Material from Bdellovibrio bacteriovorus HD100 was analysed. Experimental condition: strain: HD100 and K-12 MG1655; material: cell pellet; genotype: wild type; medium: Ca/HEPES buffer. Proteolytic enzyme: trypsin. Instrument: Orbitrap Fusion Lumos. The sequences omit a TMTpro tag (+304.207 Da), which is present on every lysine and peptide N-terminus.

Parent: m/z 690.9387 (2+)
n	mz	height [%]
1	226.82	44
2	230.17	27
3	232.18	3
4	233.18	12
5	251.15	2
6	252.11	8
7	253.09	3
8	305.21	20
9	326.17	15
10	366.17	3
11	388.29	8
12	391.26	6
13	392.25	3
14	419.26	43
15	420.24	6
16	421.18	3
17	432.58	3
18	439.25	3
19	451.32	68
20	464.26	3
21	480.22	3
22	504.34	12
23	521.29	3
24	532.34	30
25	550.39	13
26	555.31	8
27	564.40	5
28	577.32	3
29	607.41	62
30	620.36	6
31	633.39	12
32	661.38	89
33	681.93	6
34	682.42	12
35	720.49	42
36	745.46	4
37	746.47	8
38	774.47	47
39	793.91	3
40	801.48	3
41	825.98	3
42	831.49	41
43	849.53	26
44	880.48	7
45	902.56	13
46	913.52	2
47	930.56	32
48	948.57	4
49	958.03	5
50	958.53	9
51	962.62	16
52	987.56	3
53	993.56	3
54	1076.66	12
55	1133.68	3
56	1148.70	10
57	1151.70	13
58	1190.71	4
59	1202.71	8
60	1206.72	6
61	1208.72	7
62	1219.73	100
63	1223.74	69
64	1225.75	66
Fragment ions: 451.32 y1; 550.39 y2; 607.41 y3; 720.49 y4; 849.53 y5; 962.62 y6; 419.26 b1; 532.34 b2; 661.38 b3; 774.47 b4; 831.49 b5; 930.56 b6; 913.52 b6-NH3; 391.26 a1; 504.34 a2; 633.39 a3; 746.47 a4; 902.56 a6; 681.93 p-H2O²⁺; 682.42 p-NH3²⁺; 305.21 tag ion
Best candidate: NLELGVK - 99%
Mass error: -0.4 ppm
Bonds covered: 6 of 6
Species: Bdellovibrio bacteriovorus
Neutral mass: 1379.863 Da
Stretches of unproven order: none